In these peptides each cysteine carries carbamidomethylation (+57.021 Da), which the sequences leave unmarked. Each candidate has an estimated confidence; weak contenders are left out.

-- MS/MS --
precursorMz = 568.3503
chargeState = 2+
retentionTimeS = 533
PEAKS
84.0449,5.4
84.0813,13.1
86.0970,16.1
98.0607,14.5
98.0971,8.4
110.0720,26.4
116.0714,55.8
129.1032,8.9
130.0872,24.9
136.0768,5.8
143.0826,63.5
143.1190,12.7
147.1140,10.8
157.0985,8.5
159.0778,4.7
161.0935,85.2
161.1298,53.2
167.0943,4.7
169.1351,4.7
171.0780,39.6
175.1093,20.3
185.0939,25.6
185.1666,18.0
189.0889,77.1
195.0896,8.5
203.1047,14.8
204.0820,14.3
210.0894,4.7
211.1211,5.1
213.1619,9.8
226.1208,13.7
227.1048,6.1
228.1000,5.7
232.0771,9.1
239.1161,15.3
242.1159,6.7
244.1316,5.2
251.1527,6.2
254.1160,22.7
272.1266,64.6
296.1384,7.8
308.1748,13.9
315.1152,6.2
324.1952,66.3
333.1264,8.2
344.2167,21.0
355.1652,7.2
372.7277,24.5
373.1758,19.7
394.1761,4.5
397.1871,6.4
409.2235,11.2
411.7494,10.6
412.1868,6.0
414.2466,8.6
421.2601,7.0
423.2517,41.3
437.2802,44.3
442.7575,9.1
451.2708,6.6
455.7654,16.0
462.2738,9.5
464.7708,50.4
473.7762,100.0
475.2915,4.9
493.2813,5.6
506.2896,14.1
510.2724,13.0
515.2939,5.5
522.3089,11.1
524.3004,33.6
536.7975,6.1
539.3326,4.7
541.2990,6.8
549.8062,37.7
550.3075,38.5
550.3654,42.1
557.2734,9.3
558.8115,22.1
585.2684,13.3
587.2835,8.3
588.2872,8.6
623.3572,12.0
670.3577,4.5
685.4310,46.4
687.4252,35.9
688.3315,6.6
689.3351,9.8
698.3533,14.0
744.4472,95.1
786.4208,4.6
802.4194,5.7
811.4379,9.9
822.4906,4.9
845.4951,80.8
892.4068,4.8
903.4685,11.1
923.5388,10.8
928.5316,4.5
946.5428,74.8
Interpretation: VITHPIAGTVK (probable)
Modified residues: none
Chemical formula: C52H90N14O14
Calculated monoisotopic mass: 1134.6761 Da
Intensity explained: 11%
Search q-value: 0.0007
Organism: Saccharomyces cerevisiae
Marked peaks: 685.43 [y7]; 110.07 [imm. H]; 130.09 [y1-NH3]; 185.17 [a2]; 86.10 [imm. L/I]; 84.08 [imm. K-NH3]; 147.11 [y1]; 923.54 [y9]; 411.75 [y8++]; 213.16 [b2]; 462.27 [y9++]; 129.10 [y1-H2O]; 451.27 [b4]; 475.29 [y5]; 822.49 [y8]

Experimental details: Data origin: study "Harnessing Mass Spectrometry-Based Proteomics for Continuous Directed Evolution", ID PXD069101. Derived from Saccharomyces cerevisiae. Experimental condition: method: nano C18 LC, Orbitrap Fusion DDA, label-free. Digestion was done with trypsin. Precursor fragmentation: HCD.